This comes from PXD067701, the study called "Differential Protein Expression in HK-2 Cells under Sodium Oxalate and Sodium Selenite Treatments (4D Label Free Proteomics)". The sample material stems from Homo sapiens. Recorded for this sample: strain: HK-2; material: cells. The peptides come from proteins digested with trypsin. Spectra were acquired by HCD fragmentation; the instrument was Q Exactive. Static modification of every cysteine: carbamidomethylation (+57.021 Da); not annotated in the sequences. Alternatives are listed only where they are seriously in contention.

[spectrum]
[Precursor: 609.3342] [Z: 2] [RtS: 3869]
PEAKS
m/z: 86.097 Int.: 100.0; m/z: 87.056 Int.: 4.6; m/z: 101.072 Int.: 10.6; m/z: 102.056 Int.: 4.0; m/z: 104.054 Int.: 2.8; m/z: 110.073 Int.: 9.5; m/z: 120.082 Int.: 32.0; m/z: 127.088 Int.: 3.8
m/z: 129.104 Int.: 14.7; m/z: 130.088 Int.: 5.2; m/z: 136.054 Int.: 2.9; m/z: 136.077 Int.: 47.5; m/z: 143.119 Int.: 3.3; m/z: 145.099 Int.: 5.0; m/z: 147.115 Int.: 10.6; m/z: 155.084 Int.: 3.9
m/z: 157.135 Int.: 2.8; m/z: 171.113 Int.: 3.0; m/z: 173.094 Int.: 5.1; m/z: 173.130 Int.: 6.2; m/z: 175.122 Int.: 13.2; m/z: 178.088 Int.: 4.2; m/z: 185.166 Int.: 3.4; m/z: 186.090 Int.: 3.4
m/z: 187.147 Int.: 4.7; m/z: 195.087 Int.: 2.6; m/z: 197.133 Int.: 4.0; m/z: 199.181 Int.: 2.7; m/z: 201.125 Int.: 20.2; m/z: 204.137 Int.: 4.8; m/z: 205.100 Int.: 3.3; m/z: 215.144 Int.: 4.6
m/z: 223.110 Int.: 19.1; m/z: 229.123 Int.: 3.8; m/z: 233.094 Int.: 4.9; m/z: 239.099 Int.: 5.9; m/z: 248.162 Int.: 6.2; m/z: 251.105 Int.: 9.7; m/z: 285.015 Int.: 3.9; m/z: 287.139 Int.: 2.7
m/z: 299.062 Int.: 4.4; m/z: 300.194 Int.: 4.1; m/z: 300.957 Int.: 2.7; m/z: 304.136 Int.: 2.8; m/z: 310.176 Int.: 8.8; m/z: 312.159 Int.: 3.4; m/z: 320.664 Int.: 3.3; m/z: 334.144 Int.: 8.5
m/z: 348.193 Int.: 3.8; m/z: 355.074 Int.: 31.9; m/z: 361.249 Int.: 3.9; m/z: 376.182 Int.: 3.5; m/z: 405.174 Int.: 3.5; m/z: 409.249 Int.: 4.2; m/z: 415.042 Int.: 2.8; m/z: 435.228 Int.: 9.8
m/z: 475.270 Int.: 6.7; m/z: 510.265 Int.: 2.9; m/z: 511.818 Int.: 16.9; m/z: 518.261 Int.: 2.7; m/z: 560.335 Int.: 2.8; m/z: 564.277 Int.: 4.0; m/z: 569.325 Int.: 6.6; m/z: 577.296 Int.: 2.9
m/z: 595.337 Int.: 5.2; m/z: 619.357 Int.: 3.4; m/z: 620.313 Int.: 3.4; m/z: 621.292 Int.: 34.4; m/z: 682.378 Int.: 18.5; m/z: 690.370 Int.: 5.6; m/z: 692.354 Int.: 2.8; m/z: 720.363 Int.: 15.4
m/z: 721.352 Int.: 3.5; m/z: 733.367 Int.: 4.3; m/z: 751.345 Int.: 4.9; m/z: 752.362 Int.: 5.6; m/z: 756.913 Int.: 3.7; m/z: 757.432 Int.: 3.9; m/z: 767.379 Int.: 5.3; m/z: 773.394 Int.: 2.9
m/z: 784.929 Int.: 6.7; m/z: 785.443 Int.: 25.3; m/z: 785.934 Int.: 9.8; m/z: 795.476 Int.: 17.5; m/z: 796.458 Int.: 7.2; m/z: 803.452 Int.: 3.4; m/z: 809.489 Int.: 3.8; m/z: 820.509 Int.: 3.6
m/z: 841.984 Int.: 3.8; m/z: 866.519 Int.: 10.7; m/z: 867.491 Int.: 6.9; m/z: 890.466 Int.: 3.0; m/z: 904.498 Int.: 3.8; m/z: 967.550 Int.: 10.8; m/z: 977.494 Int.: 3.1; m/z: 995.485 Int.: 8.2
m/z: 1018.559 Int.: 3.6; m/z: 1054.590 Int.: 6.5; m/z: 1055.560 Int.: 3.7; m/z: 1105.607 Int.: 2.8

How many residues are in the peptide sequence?
Its length is 11 residues.

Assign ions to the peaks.
y1: 147.115
y2: 248.162
y3: 361.249
y5: 595.337
y6: 682.378
y7: 795.476
y8: 866.519
y9: 967.550
y10: 1054.590
b2: 251.105
y1-H2O: 129.104
y1-NH3: 130.088
y9-H2O++: 475.270
b2-H2O: 233.094
b3-H2O: 334.144
b4-H2O: 405.174
b5-H2O: 518.261
a2: 223.110
SFL internal: 348.193
LSSF internal: 435.228
immonium L/I: 86.097
immonium F: 120.082
immonium Y: 136.077

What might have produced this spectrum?
YSTALSSFLTK
Conf.: 99%

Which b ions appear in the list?
b2.

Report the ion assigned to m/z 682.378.
The peak at m/z 682.378 is assigned to y6, which represents the last 6 residues (SSFLTK), charge 1+.

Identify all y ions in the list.
y1, y2, y3, y5, y6, y7, y8, y9 and y10.